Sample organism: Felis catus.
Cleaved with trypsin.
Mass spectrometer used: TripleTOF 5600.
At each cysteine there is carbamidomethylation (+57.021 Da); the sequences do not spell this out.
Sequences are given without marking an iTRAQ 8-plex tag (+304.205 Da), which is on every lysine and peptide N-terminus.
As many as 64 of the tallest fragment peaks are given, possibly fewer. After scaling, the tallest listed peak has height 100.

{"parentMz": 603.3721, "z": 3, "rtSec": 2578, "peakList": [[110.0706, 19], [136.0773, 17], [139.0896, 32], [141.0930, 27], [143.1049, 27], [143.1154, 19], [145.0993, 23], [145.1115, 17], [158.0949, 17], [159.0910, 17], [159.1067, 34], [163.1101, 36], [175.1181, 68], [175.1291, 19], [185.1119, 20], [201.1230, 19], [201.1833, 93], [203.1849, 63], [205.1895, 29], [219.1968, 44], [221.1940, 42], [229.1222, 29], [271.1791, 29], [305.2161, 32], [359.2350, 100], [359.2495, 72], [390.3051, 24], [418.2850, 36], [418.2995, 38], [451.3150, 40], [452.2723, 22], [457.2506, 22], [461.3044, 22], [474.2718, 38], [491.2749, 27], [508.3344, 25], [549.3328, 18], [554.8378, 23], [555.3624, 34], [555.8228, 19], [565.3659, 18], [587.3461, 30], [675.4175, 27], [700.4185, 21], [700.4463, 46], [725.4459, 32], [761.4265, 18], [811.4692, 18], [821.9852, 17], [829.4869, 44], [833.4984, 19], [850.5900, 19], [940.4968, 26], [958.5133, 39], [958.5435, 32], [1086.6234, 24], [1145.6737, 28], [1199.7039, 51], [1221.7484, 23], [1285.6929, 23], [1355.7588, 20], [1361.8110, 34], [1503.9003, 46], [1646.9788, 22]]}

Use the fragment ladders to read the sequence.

The 3+ precursor at m/z 603.3721 corresponds to a neutral mass of 1807.094 Da.

y ions read from the C-terminal end; the starting point is water plus a proton (19.018):
y1 175.1181: +156.1003 = R
y3 359.2350: +184.1169 = perhaps A + L/I (order unknown)
y4 474.2718: +115.0368 = D
y5 587.3461: +113.0743 = L/I
y6 700.4463: +113.1002 = L/I
y7 829.4869: +129.0406 = E
y8 958.5133: +129.0264 = E
Difference between MH+ and the last y ion: 849.59 = perhaps K(+304.21) + L/I, after taking off the terminal +304.21 (order unknown)

From a start of one proton (1.007), the b ions read from the N-terminal end:
b1 418.2995: +417.2922 = L/I with the terminal +304.21
b2 850.5900: +432.2905 = K(+304.21)
b(n) 1221.7484: +371.1584 = a gap, not read here

Together the steps give LKEELLD(184.1169 Da)R, with each open stretch written as its mass. L is written for L/I.

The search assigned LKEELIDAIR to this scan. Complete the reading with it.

- AI: calculated 184.121, observed 184.1169
The peptide's calculated mass is 1807.103 Da.

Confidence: 99%
Peak identities: 158.09 (y1-NH3) | 175.12 (y1) | 229.12 (y4-NH3^2+) | 271.18 (y2-NH3) | 359.24 (y3) | 390.31 (a1) | 418.30 (b1) | 474.27 (y4) | 554.84 (b4^2+) | 587.35 (y5) | 700.45 (y6) | 725.45 (b7^2+) | 811.47 (y7-H2O) | 829.49 (y7) | 850.59 (b2) | 940.50 (y8-H2O) | 958.51 (y8) | 1221.75 (b5) | 1503.90 (b8-NH3)